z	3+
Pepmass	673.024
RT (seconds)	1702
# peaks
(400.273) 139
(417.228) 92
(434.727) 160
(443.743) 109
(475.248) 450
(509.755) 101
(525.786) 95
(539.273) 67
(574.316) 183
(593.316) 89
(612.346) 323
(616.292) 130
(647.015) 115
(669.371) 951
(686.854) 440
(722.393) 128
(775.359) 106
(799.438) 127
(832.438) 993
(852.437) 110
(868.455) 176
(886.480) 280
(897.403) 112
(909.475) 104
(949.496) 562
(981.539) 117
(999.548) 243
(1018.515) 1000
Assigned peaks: 400.27 y3, 612.35 y5, 669.37 y6, 832.44 y7, 1018.52 y8, 509.76 y8 2+, 574.32 b5, 799.44 b7, 886.48 b8, 443.74 b8 2+, 999.55 b9, 593.32 b10 2+, 949.50 y16-H2O 2+, 868.46 b8-H2O, 434.73 b8-H2O 2+, 981.54 b9-H2O
Best match: TVK[Carbamidomethyl]STPQSIWYGPDRPK [50%] or [Carbamidomethyl]-TVKSTPQSIWYGPDRPK [20%]
Too few site-determining ions to place the modification firmly.
Measured neutral mass: 2016.050 Da

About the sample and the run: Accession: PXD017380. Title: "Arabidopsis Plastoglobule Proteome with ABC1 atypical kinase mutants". The sample was taken from Arabidopsis thaliana. Sample details: strain: Col-0; time: 2.5 weeks growth; medium: soil, 16 hour photoperiod. The protease here was trypsin. Analysis was carried out on Q Exactive.